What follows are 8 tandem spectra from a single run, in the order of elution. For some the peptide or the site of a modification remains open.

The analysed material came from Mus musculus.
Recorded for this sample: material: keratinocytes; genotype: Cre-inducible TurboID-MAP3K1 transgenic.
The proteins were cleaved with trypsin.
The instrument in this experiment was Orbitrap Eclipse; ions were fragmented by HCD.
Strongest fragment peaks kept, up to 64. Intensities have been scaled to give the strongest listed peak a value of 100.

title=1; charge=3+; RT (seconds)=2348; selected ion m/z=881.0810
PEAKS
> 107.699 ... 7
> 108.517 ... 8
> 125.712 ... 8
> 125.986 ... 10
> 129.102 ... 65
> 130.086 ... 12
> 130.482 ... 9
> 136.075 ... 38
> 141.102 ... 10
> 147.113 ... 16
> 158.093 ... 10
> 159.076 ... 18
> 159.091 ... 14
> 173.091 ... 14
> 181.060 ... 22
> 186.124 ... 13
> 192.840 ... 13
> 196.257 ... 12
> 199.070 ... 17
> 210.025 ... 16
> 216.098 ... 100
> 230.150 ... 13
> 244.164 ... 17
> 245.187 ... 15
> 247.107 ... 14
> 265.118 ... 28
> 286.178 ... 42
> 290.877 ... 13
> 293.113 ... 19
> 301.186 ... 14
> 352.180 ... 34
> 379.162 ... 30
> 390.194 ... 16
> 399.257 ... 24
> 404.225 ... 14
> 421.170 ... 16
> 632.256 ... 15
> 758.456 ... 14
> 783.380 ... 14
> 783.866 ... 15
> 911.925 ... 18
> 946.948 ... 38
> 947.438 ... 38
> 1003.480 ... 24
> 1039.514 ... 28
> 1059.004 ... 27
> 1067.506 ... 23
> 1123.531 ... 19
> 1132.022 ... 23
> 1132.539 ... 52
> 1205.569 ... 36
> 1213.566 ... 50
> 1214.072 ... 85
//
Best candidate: SQYEQLAEQNRKD(+57.02)AEAWFNEK - very low; SQYEQLAE(+57.02)QNRKDAEAWFNEK - very low; SQYEQLAEQNRKDAE(+57.02)AWFNEK - very low
Too few site-determining ions to place the modification firmly.
Interpreted peaks (best match): 129.102 y1-H2O | 130.086 y1-NH3 | 136.075 immonium Y | 147.113 y1 | 159.091 immonium W | 199.070 b2-NH3 | 216.098 b2 | 379.162 b3 | 390.194 y3 | 421.170 internal-QYE | 946.948 y15^2 | 1003.480 y16^2 | 1059.004 y17-NH3^2 | 1067.506 y17^2 | 1123.531 y18-NH3^2 | 1132.022 y18^2 | 1213.566 y19^2 | 1214.072 y19^2 isotope

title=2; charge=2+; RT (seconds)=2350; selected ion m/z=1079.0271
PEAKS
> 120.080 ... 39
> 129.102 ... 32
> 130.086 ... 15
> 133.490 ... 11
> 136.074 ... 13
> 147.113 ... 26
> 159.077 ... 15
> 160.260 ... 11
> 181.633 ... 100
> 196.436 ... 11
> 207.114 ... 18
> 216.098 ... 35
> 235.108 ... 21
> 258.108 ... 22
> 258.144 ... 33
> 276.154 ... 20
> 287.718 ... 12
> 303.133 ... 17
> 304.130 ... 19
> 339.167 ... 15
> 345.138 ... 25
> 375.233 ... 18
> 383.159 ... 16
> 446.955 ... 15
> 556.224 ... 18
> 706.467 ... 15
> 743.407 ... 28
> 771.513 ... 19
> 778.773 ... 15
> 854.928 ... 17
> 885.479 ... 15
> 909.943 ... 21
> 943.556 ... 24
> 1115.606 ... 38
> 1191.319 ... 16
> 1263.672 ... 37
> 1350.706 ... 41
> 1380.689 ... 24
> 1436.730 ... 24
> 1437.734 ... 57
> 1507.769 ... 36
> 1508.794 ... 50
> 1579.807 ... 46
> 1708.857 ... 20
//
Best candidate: FSSQEAASSFGDD(+57.02)RLLIEK - low
Interpreted peaks: 120.080 immonium F | 129.102 y1-H2O | 130.086 y1-NH3 | 147.113 y1 | 207.114 a2 | 235.108 b2 | 258.144 y2-H2O | 276.154 y2 | 304.130 b3-H2O | 345.138 internal-SQE | 771.513 y6 | 909.943 y16-NH3^2 | 943.556 y7 | 1115.606 y9 | 1436.730 y12 | 1507.769 y13

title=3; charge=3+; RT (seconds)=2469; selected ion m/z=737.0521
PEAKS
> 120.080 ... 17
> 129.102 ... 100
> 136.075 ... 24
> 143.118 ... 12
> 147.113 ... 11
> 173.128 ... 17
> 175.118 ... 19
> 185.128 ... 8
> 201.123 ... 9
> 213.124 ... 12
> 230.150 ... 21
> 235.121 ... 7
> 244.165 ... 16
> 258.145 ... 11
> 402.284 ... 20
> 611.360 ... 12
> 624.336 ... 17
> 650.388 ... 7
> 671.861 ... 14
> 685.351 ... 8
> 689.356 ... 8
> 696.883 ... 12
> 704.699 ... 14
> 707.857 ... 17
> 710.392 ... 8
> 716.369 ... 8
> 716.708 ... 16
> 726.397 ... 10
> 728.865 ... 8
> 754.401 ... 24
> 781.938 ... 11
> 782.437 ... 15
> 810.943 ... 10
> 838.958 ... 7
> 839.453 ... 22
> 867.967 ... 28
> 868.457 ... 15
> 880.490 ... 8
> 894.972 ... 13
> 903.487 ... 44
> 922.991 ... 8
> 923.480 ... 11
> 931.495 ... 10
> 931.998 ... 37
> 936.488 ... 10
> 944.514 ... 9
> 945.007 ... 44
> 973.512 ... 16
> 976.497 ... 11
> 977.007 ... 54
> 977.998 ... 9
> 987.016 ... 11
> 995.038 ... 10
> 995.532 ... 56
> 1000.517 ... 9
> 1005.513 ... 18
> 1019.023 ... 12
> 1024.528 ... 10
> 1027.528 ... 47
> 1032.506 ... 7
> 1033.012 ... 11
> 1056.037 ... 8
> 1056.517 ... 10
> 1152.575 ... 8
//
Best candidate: (+43.01)-LTM(+15.99)QNLNDRLASYLDKVR - very low; (+43.01)-ITM(+15.99)QNLNDRLASYLDKVR - very low
Mass alone cannot separate the I and L versions.
Interpreted peaks (best match): 129.102 a1 | 136.075 immonium Y | 175.118 y1 | 230.150 a2 | 258.145 b2 | 402.284 y3 | 781.938 y13^2 | 782.437 y13^2 isotope | 838.958 y14^2 | 880.490 y7 | 976.497 y16^2

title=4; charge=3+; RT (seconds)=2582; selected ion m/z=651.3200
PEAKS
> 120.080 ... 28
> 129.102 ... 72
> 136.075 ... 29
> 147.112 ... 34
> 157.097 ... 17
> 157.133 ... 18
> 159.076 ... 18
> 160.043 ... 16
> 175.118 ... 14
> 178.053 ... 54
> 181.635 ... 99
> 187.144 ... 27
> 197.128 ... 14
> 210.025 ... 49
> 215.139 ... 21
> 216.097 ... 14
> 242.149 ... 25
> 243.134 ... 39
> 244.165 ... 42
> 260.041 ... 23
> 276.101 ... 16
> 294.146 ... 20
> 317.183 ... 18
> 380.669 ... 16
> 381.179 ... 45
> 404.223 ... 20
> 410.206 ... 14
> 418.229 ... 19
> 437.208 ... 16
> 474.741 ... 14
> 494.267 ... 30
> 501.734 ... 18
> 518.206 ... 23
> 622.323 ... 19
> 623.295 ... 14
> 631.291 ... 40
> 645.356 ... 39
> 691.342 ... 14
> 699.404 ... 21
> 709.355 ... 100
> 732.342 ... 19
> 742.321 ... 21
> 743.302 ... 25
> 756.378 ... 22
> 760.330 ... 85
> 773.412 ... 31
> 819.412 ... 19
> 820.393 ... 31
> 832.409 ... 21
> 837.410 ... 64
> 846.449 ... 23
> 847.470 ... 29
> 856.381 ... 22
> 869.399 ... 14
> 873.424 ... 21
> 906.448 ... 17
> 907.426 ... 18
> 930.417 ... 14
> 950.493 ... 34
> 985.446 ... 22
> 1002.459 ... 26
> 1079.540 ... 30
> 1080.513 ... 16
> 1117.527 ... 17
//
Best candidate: (+43.01)-TMQNLEIELQSQLSM(+15.99)K - low
Interpreted peaks: 129.102 y1-H2O | 147.112 y1 | 215.139 internal-LE-CO | 216.097 internal-QS | 242.149 internal-LQ | 243.134 internal-LE | 276.101 b2 | 294.146 y2 | 317.183 y3-CH4SO | 381.179 y3 | 410.206 y7-H2O^2 | 494.267 y4 | 518.206 b4 | 622.323 y5 | 631.291 b5 | 645.356 y6-CH4SO | 691.342 y6-H2O | 709.355 y6 | 742.321 b6-H2O | 743.302 b6-NH3 | 760.330 b6 | 773.412 y7-CH4SO | 819.412 y7-H2O | 820.393 y7-NH3 | 837.410 y7 | 856.381 b7-NH3 | 873.424 b7 | 950.493 y8 | 985.446 b8-NH3 | 1002.459 b8 | 1079.540 y9

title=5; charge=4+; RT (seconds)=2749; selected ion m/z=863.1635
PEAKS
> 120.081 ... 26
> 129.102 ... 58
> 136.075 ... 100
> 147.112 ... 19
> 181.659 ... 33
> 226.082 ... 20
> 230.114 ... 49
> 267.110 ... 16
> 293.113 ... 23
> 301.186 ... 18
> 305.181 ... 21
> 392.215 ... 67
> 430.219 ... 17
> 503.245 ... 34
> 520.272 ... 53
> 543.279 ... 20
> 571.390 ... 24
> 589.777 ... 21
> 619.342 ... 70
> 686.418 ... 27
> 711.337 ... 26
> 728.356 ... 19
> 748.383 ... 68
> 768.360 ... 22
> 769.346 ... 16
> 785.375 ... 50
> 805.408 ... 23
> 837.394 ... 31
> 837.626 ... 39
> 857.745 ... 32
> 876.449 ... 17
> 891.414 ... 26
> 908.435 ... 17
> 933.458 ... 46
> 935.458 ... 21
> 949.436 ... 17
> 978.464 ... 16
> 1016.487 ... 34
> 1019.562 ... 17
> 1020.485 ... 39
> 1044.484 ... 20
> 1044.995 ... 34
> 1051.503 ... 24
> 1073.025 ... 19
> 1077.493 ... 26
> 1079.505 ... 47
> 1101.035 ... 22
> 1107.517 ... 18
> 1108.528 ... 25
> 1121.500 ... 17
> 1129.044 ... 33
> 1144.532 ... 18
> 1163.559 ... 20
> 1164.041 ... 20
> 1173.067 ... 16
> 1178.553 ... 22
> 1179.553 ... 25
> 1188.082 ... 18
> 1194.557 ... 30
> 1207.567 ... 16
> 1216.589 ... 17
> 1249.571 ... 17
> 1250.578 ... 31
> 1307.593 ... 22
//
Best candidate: KDIENQYETQITQIEH(+57.02)EVSSSGQEVQSSAK - very low; KDIENQYETQITQIE(+57.02)HEVSSSGQEVQSSAK - very low; KDIENQYETQITQIEHE(+57.02)VSSSGQEVQSSAK - very low
Too few site-determining ions to place the modification firmly.
Interpreted peaks (best match): 129.102 y1-H2O | 136.075 immonium Y | 147.112 y1 | 230.114 internal-TQ | 293.113 internal-YE | 305.181 y3 | 392.215 y4 | 430.219 y8-NH3^2 | 503.245 y5-NH3 | 520.272 y5 | 619.342 y6 | 711.337 b6-NH3 | 728.356 b6 | 748.383 y7 | 876.449 y8 | 891.414 b7 | 908.435 b15-H2O^2 | 933.458 y9 | 1020.485 y10 | 1044.484 y19^2 | 1044.995 y19^2 isotope | 1101.035 y20^2 | 1107.517 y11 | 1121.500 b9 | 1163.559 b19-NH3^2 | 1194.557 y12 | 1249.571 b10 | 1250.578 b21-NH3^2

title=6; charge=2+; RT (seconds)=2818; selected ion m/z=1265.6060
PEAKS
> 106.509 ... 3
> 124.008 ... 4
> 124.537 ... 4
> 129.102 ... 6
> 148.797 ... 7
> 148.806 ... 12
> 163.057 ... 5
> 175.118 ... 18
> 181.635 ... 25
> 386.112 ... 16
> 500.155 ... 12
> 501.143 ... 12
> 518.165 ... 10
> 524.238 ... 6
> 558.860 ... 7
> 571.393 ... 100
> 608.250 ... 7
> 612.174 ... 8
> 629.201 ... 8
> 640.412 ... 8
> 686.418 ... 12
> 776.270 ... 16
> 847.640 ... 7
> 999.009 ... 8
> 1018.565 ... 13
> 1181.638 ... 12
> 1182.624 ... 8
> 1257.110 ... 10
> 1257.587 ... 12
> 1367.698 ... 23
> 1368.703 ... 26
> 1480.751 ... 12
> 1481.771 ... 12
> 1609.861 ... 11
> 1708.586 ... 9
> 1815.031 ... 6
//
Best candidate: QNC(+57.02)DQFEKLGEYGFQN(+0.98)ALIVR - fairly high
Mass error: +0.6 ppm; Organism: Bos taurus
Interpreted peaks: 175.118 y1 | 386.112 b3-NH3 | 500.155 b4-H2O | 501.143 b4-NH3 | 518.165 b4 | 571.393 y5 | 629.201 b5-NH3 | 686.418 y6 | 776.270 b6-NH3 | 1018.565 y9 | 1181.638 y10 | 1367.698 y12 | 1368.703 y12 isotope

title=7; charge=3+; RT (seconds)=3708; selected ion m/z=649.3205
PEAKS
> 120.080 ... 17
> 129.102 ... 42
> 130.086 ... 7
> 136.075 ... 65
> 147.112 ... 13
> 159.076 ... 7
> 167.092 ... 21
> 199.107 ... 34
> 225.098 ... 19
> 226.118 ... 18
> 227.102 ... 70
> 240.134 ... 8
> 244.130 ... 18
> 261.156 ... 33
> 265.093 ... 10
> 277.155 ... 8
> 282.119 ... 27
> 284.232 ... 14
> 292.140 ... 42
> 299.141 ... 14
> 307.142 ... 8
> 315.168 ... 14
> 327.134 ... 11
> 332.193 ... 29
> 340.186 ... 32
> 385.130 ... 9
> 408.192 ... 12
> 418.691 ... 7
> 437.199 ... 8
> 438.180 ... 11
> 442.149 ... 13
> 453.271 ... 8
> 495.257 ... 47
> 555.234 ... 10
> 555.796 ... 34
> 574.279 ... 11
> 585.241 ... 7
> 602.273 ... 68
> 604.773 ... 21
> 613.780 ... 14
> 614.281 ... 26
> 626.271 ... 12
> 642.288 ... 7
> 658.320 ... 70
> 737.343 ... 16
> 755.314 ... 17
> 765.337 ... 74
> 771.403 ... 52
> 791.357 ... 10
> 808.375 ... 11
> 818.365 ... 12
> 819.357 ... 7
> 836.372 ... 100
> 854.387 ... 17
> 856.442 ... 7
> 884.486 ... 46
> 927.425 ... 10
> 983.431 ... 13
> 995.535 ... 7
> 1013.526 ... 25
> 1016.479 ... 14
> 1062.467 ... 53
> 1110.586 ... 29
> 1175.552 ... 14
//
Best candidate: H(+57.02)PYFYAPELLYYANK - medium
Interpreted peaks: 120.080 immonium F | 129.102 y1-H2O | 130.086 y1-NH3 | 136.075 immonium Y | 147.112 y1 | 167.092 a1 | 199.107 internal-PE-CO | 227.102 internal-PE | 244.130 y2-NH3 | 261.156 y2 | 277.155 internal-LY | 292.140 b2 | 299.141 internal-YY-CO | 315.168 y3-NH3 | 327.134 internal-YY | 332.193 y3 | 340.186 internal-PEL | 408.192 internal-PYF | 418.691 b6^2 | 453.271 internal-PELL | 495.257 y4 | 555.796 y9^2 | 574.279 a4 | 602.273 b4 | 642.288 internal-PYFYA | 658.320 y5 | 737.343 a5 | 765.337 b5 | 771.403 y6 | 808.375 a6 | 818.365 b6-H2O | 836.372 b6 | 884.486 y7 | 1013.526 y8 | 1062.467 b8 | 1110.586 y9 | 1175.552 b9

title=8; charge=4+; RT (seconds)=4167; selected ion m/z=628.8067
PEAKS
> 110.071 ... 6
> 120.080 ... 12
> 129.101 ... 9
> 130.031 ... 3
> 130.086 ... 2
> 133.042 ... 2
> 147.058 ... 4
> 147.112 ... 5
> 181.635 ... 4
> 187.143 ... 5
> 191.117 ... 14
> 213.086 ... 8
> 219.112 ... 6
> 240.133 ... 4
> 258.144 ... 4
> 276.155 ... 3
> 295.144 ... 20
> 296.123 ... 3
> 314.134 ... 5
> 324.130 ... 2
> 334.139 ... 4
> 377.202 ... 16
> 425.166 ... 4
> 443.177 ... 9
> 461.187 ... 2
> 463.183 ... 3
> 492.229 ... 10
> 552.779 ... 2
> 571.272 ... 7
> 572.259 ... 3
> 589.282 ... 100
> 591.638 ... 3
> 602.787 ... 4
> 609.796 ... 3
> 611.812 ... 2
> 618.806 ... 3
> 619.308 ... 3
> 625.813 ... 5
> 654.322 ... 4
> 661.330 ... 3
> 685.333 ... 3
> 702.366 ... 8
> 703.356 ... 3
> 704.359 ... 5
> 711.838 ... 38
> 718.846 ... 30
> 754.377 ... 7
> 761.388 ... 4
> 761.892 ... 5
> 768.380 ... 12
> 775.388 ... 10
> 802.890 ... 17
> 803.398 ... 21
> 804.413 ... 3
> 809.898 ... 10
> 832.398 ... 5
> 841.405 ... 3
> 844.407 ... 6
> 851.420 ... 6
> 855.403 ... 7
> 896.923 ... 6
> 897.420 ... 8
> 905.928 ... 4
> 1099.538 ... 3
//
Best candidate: no confident match